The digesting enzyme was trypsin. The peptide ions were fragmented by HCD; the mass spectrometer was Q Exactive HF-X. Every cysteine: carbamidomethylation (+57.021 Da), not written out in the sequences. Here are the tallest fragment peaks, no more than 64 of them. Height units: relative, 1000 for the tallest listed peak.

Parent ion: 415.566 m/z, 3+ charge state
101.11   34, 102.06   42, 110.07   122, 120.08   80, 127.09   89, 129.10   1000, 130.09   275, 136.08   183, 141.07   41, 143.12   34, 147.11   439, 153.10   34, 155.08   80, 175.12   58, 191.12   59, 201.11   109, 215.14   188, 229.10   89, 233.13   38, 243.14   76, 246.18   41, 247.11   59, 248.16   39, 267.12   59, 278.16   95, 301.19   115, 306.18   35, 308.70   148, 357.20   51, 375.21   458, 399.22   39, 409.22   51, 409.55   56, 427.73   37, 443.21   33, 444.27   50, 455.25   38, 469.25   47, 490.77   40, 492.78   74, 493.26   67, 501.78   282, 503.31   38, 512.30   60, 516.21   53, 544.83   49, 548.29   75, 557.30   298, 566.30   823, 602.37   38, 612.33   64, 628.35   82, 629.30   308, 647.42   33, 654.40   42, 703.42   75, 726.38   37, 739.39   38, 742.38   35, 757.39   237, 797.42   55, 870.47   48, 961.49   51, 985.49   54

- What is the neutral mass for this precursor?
  Neutral mass: 1243.676 Da; formula: (m/z − 1.00728) × 3.

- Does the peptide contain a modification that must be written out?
  The answer is no.

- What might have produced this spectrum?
  IEDRDLKPMK
Est. probability: 99%

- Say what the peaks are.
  [(101.11, "immonium K"), (102.06, "immonium E"), (129.10, "y1-H2O+"), (130.09, "y1-NH3+"), (147.11, "y1+"), (201.11, "int. PM-CO"), (215.14, "a2+"), (229.10, "int. PM"), (243.14, "b2+"), (278.16, "y2+"), (308.70, "y5++"), (357.20, "y3-H2O+"), (375.21, "y3+"), (444.27, "y7++"), (492.78, "y8-H2O++"), (493.26, "y8-NH3++"), (501.78, "y8++"), (503.31, "y4+"), (516.21, "int. EDRD"), (557.30, "y9-H2O++"), (566.30, "y9++"), (629.30, "b5+"), (742.38, "b6+"), (870.47, "b7+")]

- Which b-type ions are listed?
  b2, b5, b6 and b7.